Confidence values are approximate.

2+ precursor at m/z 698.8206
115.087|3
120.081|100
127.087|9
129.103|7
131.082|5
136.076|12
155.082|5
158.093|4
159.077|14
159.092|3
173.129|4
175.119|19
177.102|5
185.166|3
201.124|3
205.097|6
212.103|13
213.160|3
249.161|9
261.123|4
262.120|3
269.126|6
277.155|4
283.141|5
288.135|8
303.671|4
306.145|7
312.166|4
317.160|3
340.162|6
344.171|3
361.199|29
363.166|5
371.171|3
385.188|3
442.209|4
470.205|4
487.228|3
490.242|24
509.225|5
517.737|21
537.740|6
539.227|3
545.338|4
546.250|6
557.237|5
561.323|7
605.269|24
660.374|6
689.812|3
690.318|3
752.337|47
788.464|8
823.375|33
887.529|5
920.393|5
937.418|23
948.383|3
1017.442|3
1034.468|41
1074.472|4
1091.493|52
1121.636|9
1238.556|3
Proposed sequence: TGFGPNAFDEWR [99%]
Modified residues: none | Theoretical neutral mass: 1395.6208 Da | Bond coverage: 10 of 11 | Observed mass: 1395.627 Da
Assigned peaks: 175.119: y(1), 361.199: y(2), 490.242: y(3), 605.269: y(4), 752.337: y(5), 823.375: y(6), 937.418: y(7), 1034.468: y(8), 517.737: y(8)²⁺, 1091.493: y(9), 546.250: y(9)²⁺, 1238.556: y(10), 159.077: b(2), 306.145: b(3), 363.166: b(4), 158.093: y(1)-NH3, 344.171: y(2)-NH3, 920.393: y(7)-NH3, 1017.442: y(8)-NH3, 509.225: y(8)-NH3²⁺, 1074.472: y(9)-NH3, 537.740: y(9)-NH3²⁺, 288.135: b(3)-H2O, 442.209: b(5)-H2O, 557.237: b(6)-NH3, 131.082: a(2), 689.812: precursor-H2O²⁺, 127.087: int(GP-CO), 155.082: int(GP), 177.102: int(GF-CO), 205.097: int(GF), 212.103: int(PN), 262.120: int(GFG), 269.126: int(GPN), 283.141: int(PNA), 340.162: int(GPNA), 120.081: imm. F, 159.092: imm. W, 690.318: precursor-H2O²⁺ isotope
Probably mixed in: YLSFVKDVLASR (2+, m/z 699.40): 277.155: b(2), 545.338: y(5), 788.464: y(7), 887.529: y(8), 1121.636: y(10)

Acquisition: The analysed material came from Burkholderia sp. H5.7(2011). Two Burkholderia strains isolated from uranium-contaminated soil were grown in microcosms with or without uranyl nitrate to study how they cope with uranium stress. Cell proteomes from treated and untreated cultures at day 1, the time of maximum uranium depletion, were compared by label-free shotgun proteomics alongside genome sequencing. Experimental condition: strain: SRS-46; genome: SAMN08567954; material: cells; treatment: untreated (no uranium); dose: 0 µM uranium; time: 1 day; medium: 4 M medium with 0.04% yeast extract. For digestion, trypsin was used. Source instrument: Q Exactive.